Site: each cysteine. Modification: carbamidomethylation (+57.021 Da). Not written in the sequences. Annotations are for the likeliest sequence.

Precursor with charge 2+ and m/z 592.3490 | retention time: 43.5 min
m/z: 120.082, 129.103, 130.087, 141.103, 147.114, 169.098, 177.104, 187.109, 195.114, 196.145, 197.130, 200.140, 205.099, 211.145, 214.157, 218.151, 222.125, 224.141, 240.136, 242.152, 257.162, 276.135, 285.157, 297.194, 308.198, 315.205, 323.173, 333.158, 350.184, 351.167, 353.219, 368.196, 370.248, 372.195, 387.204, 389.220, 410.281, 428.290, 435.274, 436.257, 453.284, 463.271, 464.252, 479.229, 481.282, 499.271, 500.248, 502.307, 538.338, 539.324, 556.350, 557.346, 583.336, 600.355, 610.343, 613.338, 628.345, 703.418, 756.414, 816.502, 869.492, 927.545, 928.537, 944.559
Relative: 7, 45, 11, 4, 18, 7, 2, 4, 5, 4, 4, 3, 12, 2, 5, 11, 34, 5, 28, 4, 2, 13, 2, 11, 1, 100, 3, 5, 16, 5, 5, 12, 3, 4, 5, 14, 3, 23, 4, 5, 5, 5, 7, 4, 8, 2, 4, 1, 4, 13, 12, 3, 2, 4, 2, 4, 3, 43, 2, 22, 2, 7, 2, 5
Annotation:
y1: 147.114
y2: 218.151
y3: 315.205
y4: 428.290
y5: 556.350
y6: 703.418
y7: 816.502
y8: 944.559
b2: 240.136
b3: 368.196
b4: 481.282
b5: 628.345
b6: 756.414
b7: 869.492
y1-H2O: 129.103
y1-NH3: 130.087
y2-H2O: 200.140
y3-H2O: 297.194
y4-H2O: 410.281
y5-NH3: 539.324
b2-H2O: 222.125
b3-H2O: 350.184
b3-NH3: 351.167
b4-H2O: 463.271
b4-NH3: 464.252
b5-H2O: 610.343
a4: 453.284
a5: 600.355
int. PA-CO: 141.103
int. PA: 169.098
int. LP: 211.145
int. QL-CO: 214.157
int. QL: 242.152
int. KQ: 257.162
int. FQ: 276.135
int. KQL: 370.248
int. QLF: 389.220
int. LFQL: 502.307
F immonium: 120.082
Sequences that fit:
- [-17.0265]-QKQLFQLPAK - 0.99
Monoisotopic mass: 1182.6761 Da
Precursor mass error: +6.2 ppm
Matched intensity: 83%
Cleavages seen: 8 of 9
Protein: Mortality factor 4-like protein 2 (MORF4L2, Q15014)
Residues: 143-152
Measured neutral mass: 1182.683 Da
Order taken from the database: Q1-K2

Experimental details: The sample analysed here came from Homo sapiens. The peptides result from digestion with trypsin. Fragmentation by HCD.